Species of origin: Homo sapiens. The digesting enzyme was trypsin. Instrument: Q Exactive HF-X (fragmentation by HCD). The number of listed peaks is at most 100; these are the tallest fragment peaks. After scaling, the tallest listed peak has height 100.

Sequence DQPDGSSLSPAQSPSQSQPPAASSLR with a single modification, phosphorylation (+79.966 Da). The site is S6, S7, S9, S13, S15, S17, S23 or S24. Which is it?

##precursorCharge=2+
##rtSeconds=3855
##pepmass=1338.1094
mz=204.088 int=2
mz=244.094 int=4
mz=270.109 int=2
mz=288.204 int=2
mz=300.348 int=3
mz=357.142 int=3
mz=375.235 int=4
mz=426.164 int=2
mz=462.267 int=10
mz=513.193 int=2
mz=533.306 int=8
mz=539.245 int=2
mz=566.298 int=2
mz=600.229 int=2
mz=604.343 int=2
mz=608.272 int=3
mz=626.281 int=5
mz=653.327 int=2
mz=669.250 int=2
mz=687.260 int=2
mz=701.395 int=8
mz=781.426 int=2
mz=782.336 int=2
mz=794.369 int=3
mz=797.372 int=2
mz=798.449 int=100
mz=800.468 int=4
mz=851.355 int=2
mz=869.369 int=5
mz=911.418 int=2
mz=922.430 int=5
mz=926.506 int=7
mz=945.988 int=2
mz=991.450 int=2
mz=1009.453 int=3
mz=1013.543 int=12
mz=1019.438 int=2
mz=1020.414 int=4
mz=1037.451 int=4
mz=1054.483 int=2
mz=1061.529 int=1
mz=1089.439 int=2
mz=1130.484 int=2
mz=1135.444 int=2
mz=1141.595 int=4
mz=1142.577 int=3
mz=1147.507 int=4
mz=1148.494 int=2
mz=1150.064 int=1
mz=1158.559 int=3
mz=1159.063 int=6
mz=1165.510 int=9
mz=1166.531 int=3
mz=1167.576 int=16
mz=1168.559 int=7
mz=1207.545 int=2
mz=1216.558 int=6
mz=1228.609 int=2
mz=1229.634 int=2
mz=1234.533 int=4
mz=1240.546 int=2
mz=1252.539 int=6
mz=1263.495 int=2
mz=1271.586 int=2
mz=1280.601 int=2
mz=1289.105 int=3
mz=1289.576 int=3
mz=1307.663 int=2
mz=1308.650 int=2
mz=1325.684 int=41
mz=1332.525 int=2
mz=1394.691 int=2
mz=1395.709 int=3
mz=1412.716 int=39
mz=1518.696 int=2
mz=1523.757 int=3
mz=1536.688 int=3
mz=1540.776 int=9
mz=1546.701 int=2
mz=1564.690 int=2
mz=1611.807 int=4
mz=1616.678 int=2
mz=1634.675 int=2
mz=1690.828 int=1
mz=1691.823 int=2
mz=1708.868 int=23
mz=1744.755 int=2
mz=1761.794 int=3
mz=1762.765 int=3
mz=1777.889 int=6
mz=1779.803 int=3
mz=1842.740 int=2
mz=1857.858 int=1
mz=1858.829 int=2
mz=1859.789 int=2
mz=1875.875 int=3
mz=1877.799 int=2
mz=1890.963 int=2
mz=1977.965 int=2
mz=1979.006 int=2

The fragment evidence, b7 at 687.260 and y18 at 1875.875, agrees with S9 but not with S7. Looking at b6 at 600.229, b7 at 687.260 and y18 at 1875.875, the match is with S9, not with S6. y14 at 1412.716, y15 at 1540.776 and y17 at 1708.868 will fit S9 but will not fit S13. The site is S9, that is, DQPDGSSLS[Phospho]PAQSPSQSQPPAASSLR.

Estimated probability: 0.99
Annotation:
ion	m/z
y8	798.449
y13	1325.684
y14	1412.716
y17	1708.868
y24-H3PO4++	1167.576
y10	1013.543
y4	462.267
y15	1540.776
b12-H3PO4	1165.510
y5	533.306
y7	701.395
y9	926.506
b13-H3PO4	1252.539
y18-H3PO4	1777.889
y24++	1216.558
b9-H3PO4	869.369
y11	1141.595
b11-H3PO4	1037.451
y16	1611.807
y3	375.235
b2	244.094
b18-H3PO4	1779.803
y15-NH3	1523.757
y18	1875.875
precursor-H3PO4++	1289.105
int(PDGS)	357.142
b6	600.229
y8-NH3	781.426
y19-H3PO4	1890.963
y17-NH3	1691.823
b13-H2O	1332.525
y25++	1280.601
y13-NH3	1308.650
b8-H2O	782.336
y6	604.343
y19-H3PO4++	945.988
int(PDG)	270.109
y25-H2O++	1271.586
y2	288.204
y13-H2O	1307.663
b12	1263.495
y14-H2O	1394.691
y24-H2O++	1207.545
b7	687.260
b7-H2O	669.250
y18-NH3	1858.829
b16-H3PO4	1564.690
b5	513.193
b11	1135.444
y18-H2O	1857.858
y22-H3PO4++	1061.529